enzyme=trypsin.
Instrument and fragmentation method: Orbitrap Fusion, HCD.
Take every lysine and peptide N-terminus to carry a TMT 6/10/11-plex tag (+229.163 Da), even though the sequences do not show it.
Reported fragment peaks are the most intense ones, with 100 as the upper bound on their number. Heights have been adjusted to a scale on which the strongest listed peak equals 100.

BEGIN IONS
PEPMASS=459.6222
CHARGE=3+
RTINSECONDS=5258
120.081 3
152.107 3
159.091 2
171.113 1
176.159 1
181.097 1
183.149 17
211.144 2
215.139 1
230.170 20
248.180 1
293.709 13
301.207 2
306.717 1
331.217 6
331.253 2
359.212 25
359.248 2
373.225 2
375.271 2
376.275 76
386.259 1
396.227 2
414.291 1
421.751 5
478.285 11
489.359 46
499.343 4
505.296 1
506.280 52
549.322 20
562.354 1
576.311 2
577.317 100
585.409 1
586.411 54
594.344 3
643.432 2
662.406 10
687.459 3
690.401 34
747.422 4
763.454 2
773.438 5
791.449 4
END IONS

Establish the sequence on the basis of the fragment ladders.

Converting the precursor at m/z 459.6222 (3+) to neutral mass gives 1375.845 Da.

y ions: C-terminus first, starting mass water plus a proton (19.018):
y1 376.275: +357.257 = K(+229.16)
y2 489.359: +113.084 = L/I
y3 586.411: +97.052 = P
y4 687.459: +101.048 = T
Difference between MH+ and the last y ion: 689.39 = residues left unassigned

Beginning at a proton (1.007), read the b ions from the N-terminus:
b1 359.212: +358.205 = E with the terminal +229.16
b2 506.280: +147.068 = F
b3 577.317: +71.037 = A
b4 690.401: +113.084 = L/I
b5 791.449: +101.048 = T
From the last b ion up to MH+ less water: 567.39 = residues left unassigned

The peptide in the match is EFALTPIK, at 1375.848 Da by calculation. Note that the steps do not separate L from I.

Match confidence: 99%
Fragment assignments: 120.08 [imm. F]; 183.15 [int. PI-CO]; 211.14 [int. PI]; 215.14 [int. LT]; 230.17 [cleaved tag]; 293.71 [y3^2]; 331.22 [a1]; 359.21 [b1]; 359.25 [y1-NH3]; 376.28 [y1]; 478.29 [a2]; 489.36 [y2]; 506.28 [b2]; 549.32 [a3]; 577.32 [b3]; 586.41 [y3]; 662.41 [a4]; 687.46 [y4]; 690.40 [b4]; 763.45 [a5]; 773.44 [b5-H2O]; 791.45 [b5]